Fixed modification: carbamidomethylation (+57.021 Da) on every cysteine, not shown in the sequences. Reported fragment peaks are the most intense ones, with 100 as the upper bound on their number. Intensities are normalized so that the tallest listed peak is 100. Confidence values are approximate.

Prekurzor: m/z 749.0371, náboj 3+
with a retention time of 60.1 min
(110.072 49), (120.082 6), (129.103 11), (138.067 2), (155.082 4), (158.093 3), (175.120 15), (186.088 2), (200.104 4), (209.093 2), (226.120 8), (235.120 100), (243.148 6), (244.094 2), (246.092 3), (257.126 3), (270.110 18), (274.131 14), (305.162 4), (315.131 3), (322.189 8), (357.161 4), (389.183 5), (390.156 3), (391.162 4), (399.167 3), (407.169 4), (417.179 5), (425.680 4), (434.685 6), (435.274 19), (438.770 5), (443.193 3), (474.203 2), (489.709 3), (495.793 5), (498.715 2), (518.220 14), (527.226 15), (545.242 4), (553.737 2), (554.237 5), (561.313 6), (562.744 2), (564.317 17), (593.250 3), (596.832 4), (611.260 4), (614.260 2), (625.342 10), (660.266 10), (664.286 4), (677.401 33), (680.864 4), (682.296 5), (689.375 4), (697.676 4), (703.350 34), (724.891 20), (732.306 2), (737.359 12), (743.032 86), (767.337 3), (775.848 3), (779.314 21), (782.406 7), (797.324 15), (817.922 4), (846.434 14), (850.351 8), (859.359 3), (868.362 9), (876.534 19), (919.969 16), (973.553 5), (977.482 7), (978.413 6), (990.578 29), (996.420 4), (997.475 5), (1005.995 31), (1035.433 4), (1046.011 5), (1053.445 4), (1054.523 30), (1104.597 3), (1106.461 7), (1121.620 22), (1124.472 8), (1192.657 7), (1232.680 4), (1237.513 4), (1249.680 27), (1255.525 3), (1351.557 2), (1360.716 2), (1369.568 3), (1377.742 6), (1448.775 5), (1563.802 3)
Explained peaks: H immonium at 110.072 | F immonium at 120.082 | PG internal at 155.082 | y1-NH3+ at 158.093 | y1+ at 175.120 | QG internal at 186.088 | AQ internal at 200.104 | b2+ at 235.120 | NK internal at 243.148 | GAD internal at 244.094 | MN internal at 246.092 | AQG internal at 257.126 | PGD internal at 270.110 | b3-H2O+ at 274.131 | y2-NH3+ at 305.162 | DAQ internal at 315.131 | y2+ at 322.189 | DFGA internal at 391.162 | b8++ at 399.167 | b4+ at 407.169 | PGDF internal at 417.179 | b9-H2O++ at 425.680 | b9++ at 434.685 | y3+ at 435.274 | y7++ at 438.770 | PGDFG internal at 474.203 | b10-H2O++ at 489.709 | y8++ at 495.793 | b10++ at 498.715 | b11-H2O++ at 518.220 | b11++ at 527.226 | PGDFGA internal at 545.242 | b12-H2O++ at 553.737 | b5+ at 554.237 | y9++ at 561.313 | b12++ at 562.744 | y4+ at 564.317 | b6-H2O+ at 593.250 | y10++ at 596.832 | b6+ at 611.260 | y11++ at 625.342 | b7-H2O+ at 664.286 | y5+ at 677.401 | y12-NH3++ at 680.864 | b7+ at 682.296 | y12++ at 689.375 | y20+++ at 703.350 | y13++ at 724.891 | parent-H2O+++ at 743.032 | b16-H2O++ at 775.848 | b8-H2O+ at 779.314 | y14++ at 782.406 | b8+ at 797.324 | y15++ at 817.922 | y16++ at 846.434 | b9-H2O+ at 850.351 | b9+ at 868.362 | y7+ at 876.534 | y17++ at 919.969 | y8-NH3+ at 973.553 | y18++ at 977.482 | b10-H2O+ at 978.413 | y8+ at 990.578 | b10+ at 996.420 | y19-NH3++ at 997.475 | y19++ at 1005.995 | b11-H2O+ at 1035.433 | y20-NH3++ at 1046.011 | b11+ at 1053.445 | y20++ at 1054.523 | y9-NH3+ at 1104.597 | b12-H2O+ at 1106.461 | y9+ at 1121.620 | b12+ at 1124.472 | y10+ at 1192.657 | b13-H2O+ at 1237.513 | y11+ at 1249.680 | b13+ at 1255.525 | b14-H2O+ at 1351.557 | y12-NH3+ at 1360.716 | b14+ at 1369.568 | y12+ at 1377.742 | y13+ at 1448.775 | y14+ at 1563.802
Top hit: HPGDFGADAQGAMNKALELFR - 0.99
Intensity explained: 92%
Source protein: Myoglobin (MB, P02144)
Location: 120-140
Protein's organism: Homo sapiens
Precursor neutral mass: 2244.089 Da

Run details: Species: Homo sapiens. Proteins were proteolysed with trypsin. Fragmentation was carried out by HCD.